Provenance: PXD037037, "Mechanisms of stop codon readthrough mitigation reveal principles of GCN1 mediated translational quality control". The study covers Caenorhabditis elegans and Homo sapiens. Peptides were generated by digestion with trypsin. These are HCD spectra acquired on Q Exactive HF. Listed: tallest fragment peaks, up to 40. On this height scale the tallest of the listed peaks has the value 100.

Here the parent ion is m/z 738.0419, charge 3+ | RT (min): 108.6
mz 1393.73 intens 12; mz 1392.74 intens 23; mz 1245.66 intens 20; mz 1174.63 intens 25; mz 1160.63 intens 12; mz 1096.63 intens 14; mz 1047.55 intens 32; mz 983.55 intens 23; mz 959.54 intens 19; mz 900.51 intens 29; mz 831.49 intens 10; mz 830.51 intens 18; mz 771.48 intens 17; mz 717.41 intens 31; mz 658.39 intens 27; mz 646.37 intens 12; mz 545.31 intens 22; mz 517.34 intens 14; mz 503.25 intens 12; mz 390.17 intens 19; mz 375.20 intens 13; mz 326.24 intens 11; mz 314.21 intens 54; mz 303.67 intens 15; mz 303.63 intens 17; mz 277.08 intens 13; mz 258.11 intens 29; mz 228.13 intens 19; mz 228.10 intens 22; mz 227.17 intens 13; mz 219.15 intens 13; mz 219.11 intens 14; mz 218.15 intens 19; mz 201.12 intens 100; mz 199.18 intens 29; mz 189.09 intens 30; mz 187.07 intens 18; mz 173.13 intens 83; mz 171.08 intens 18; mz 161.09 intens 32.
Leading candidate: STGEAFVQFASQEIAEK(cm)ALK, speculative
Precursor neutral mass: 2211.104 Da
Peak assignments:
mz 1393.73 intens 12 = unknown; mz 1392.74 intens 23 = y12; mz 1245.66 intens 20 = y11; mz 1174.63 intens 25 = y10; mz 1160.63 intens 12 = unknown; mz 1096.63 intens 14 = unknown; mz 1047.55 intens 32 = unknown; mz 983.55 intens 23 = unknown; mz 959.54 intens 19 = y8; mz 900.51 intens 29 = unknown; mz 831.49 intens 10 = unknown; mz 830.51 intens 18 = y7; mz 771.48 intens 17 = unknown; mz 717.41 intens 31 = y6; mz 658.39 intens 27 = unknown; mz 646.37 intens 12 = y5; mz 545.31 intens 22 = unknown; mz 517.34 intens 14 = y4; mz 503.25 intens 12 = unknown; mz 390.17 intens 19 = unknown; mz 375.20 intens 13 = FVQ internal; mz 326.24 intens 11 = unknown; mz 314.21 intens 54 = y3-NH3; mz 303.67 intens 15 = unknown; mz 303.63 intens 17 = unknown; mz 277.08 intens 13 = unknown; mz 258.11 intens 29 = GEA internal; mz 228.13 intens 19 = unknown; mz 228.10 intens 22 = b3-H2O; mz 227.17 intens 13 = unknown; mz 219.15 intens 13 = unknown; mz 219.11 intens 14 = unknown; mz 218.15 intens 19 = unknown; mz 201.12 intens 100 = unknown; mz 199.18 intens 29 = unknown; mz 189.09 intens 30 = b2; mz 187.07 intens 18 = unknown; mz 173.13 intens 83 = unknown; mz 171.08 intens 18 = b2-H2O; mz 161.09 intens 32 = a2.